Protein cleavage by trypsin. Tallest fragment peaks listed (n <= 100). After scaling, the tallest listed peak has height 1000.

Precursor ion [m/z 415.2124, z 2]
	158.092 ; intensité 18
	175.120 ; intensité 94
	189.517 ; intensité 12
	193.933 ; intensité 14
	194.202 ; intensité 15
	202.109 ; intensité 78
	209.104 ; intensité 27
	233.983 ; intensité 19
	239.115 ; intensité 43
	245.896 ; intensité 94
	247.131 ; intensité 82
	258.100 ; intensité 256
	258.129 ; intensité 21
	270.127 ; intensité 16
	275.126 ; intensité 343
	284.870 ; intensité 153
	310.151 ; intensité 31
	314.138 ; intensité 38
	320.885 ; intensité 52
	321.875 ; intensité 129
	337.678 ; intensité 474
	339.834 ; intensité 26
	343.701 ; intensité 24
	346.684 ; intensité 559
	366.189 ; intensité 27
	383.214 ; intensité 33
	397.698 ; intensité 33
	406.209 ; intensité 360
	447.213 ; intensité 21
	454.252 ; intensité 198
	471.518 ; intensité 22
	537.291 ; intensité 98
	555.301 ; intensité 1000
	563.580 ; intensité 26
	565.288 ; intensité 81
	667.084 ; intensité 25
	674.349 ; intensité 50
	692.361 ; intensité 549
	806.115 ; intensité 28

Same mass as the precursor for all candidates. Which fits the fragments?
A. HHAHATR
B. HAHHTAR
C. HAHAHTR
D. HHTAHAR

D. The number of matched b and y ions is 5 for A, 4 for B, 4 for C and 8 for D.

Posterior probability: 99%
Peak annotations: 158.092 [y1-NH3], 175.120 [y1], 209.104 [int AH], 239.115 [int HT], 247.131 [a2], 275.126 [b2], 310.151 [int HTA], 337.678 [y6-H2O++], 346.684 [y6++], 366.189 [y3-NH3], 383.214 [y3], 406.209 [prec-H2O++], 447.213 [b4], 454.252 [y4], 537.291 [y5-H2O], 555.301 [y5], 674.349 [y6-H2O], 692.361 [y6]